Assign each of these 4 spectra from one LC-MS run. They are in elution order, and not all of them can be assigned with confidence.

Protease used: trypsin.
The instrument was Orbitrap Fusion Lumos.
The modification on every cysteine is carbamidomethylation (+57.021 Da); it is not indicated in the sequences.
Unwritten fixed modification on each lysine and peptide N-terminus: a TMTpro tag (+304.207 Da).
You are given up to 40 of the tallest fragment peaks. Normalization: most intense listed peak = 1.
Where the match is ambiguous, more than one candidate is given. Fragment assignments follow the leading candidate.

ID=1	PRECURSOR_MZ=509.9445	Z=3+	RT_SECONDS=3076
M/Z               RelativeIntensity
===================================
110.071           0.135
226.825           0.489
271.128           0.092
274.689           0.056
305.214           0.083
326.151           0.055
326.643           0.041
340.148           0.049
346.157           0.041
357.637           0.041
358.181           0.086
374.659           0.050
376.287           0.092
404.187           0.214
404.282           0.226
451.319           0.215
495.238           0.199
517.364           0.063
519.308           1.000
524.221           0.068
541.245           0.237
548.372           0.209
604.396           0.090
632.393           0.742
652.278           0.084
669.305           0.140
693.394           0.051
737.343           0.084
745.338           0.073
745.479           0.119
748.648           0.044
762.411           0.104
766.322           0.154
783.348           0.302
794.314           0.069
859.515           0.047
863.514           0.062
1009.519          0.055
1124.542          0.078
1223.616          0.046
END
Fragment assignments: imm. H = 110.071, y4++ = 271.128, cleaved tag = 305.214, y5-H2O++ = 326.151, y5-NH3++ = 326.643, a1 = 376.287, y3 = 404.187, b1 = 404.282, b2 = 519.308, y4-NH3 = 524.221, y4 = 541.245, a3 = 604.396, b3 = 632.393, y5-NH3 = 652.278, y5 = 669.305, b4 = 745.479, y6-NH3 = 766.322, y6 = 783.348, b5 = 859.515, y8 = 1009.519, y9 = 1124.542
Plausible peptides:
1. VDLLNQHS(+27.99)NR (confidence 0.85)
PTMs: formylation on S8
Share of listed intensity explained: 67%
Order taken from the database: S8-R10

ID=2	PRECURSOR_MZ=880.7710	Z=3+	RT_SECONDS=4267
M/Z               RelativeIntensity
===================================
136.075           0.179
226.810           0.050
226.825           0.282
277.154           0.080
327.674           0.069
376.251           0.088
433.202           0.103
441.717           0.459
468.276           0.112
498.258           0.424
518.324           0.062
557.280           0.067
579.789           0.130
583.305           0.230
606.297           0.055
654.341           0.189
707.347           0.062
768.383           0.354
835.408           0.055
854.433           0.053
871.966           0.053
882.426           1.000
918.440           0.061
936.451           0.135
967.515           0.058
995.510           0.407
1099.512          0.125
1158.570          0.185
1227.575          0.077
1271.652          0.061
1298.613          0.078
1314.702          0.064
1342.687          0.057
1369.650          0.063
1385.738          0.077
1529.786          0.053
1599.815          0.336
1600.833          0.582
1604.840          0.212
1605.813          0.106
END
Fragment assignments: imm. Y = 136.075, int. IY = 277.154, b1 = 468.276, b2 = 583.305, y5 = 606.297, b3 = 654.341, y6 = 707.347, b4 = 768.383, y7 = 835.408, a5 = 854.433, b5 = 882.426, y8-H2O = 918.440, y8 = 936.451, a6 = 967.515, b6 = 995.510, y9 = 1099.512, b7 = 1158.570, y10 = 1227.575, b8 = 1271.652, y11 = 1298.613, a9 = 1314.702, b9 = 1342.687, y12 = 1369.650
Plausible peptides:
1. YDANNIYLAAQYTQTYNAT(-18.01)R (confidence 0.75)
2. YDANNIYLAAQYTQT(-18.01)YNATR (confidence 0.05)
The peaks do not settle the modification site.

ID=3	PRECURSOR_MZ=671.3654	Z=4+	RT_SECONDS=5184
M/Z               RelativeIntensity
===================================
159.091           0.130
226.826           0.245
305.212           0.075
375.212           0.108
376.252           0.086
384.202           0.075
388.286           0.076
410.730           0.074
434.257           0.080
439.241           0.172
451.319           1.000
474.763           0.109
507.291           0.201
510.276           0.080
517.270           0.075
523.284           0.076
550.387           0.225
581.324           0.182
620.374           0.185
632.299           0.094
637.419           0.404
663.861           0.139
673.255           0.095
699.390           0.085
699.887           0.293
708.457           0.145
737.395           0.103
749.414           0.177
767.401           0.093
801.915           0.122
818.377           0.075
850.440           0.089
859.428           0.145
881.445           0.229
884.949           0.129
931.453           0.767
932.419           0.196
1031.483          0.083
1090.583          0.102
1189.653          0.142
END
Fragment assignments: -
Plausible peptides: not identified

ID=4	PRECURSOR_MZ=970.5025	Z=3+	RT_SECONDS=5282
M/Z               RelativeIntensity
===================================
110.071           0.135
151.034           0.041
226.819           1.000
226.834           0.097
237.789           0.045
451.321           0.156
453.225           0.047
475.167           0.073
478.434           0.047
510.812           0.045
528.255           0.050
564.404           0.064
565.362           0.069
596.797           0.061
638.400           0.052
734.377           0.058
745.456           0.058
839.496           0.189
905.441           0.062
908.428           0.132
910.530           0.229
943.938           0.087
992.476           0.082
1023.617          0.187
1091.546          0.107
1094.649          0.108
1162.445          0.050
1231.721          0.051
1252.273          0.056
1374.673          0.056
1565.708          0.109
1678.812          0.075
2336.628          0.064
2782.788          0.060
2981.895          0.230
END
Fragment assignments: imm. H = 110.071, y1 = 451.321, int. TEED = 475.167, y2 = 564.404, b3 = 734.377, y4 = 839.496, b5 = 905.441, b13++ = 908.428, y5 = 910.530, b14++ = 943.938, b6 = 992.476, y6 = 1023.617, b7 = 1091.546, y7 = 1094.649, y8 = 1231.721, b11 = 1565.708
Plausible peptides:
1. WQDGNSVTEEDIHALAGW(+31.99)LK (confidence 0.90)
PTMs: dioxidation on W18
Share of listed intensity explained: 45%
Order taken from the database: W1-D3, G4-N5, T8-D11, G17-W18